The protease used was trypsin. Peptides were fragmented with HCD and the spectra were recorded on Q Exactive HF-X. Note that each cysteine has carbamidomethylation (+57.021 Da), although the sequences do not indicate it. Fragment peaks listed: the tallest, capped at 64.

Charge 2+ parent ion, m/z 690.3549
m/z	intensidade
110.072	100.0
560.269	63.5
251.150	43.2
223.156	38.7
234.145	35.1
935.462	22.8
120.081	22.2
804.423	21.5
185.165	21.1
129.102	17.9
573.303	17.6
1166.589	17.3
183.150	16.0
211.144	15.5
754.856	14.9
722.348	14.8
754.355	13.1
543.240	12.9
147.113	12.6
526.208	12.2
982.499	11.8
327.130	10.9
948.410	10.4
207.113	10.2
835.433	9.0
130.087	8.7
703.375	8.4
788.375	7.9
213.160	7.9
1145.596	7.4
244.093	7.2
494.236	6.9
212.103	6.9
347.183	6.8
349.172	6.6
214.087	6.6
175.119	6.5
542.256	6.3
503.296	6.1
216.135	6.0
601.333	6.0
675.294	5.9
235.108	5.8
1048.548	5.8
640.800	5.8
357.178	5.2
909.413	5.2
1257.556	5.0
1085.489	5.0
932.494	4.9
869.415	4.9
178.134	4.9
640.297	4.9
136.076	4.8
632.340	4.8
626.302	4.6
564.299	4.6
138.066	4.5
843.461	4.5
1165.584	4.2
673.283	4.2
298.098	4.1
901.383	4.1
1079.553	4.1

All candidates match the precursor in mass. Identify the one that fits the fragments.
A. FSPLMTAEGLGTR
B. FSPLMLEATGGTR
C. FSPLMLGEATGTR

Select A (FSPLMTAEGLGTR). Match counts for b and y ions: 10 for A, 7 for B and 7 for C.

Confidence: 99%
Peaks accounted for:
y1 175.119
y5 503.296
y6 632.340
y7 703.375
y8 804.423
y9 935.462
y10 1048.548
y11 1145.596
y11(2+) 573.303
b2 235.108
y11-H2O(2+) 564.299
a2 207.113
immonium F 120.081
Another precursor seems to contribute: HLNEIDLFHCIDPNDSK/3 at m/z 689.66, with y1 147.113, y2 234.145, b2 251.150, y3 349.172, b4 494.236, y5 560.269, y6 675.294, b6 722.348, y7 788.375, b7 835.433, y8 948.410, b8 982.499